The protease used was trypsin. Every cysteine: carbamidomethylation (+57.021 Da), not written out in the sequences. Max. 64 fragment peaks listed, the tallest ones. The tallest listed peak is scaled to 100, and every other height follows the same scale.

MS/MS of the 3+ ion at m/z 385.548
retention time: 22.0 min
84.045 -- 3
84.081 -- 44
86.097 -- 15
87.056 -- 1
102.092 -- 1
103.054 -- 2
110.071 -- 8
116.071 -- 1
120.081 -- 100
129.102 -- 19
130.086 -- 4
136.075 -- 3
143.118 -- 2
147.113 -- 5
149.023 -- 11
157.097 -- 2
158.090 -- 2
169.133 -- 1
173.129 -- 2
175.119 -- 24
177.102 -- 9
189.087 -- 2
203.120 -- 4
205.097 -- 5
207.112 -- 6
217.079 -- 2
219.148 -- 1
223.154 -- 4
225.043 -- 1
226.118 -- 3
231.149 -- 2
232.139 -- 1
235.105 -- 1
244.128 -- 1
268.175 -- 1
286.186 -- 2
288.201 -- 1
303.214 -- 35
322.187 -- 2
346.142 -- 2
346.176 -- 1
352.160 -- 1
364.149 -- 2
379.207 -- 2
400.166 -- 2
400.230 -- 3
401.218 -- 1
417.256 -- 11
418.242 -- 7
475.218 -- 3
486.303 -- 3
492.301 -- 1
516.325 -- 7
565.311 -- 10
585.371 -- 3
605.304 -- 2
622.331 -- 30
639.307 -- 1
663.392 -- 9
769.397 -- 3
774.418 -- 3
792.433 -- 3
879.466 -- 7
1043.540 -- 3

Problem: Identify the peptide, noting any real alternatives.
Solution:
- KFSEFVNKR, probability 0.99

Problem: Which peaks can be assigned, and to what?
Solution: 175.119: y1, 303.214: y2, 417.256: y3, 516.325: y4, 663.392: y5, 792.433: y6, 879.466: y7, 639.307: b5, 158.090: y1-NH3, 286.186: y2-NH3, 400.230: y3-NH3, 774.418: y6-H2O, 346.176: b3-NH3, 475.218: b4-NH3, 189.087: int SE-CO, 207.112: int FS-CO, 217.079: int SE, 235.105: int FS, 346.142: int FSE-H2O, 364.149: int FSE, 84.045: immonium E-H2O, 84.081: immonium K-NH3, 87.056: immonium N, 120.081: immonium F

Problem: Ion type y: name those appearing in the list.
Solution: y1, y2, y3, y4, y5, y6 and y7.

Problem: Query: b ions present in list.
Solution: b5.

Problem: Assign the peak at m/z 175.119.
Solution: The peak at m/z 175.119 is the ion y1, which here means the last residue (R), charge 1+.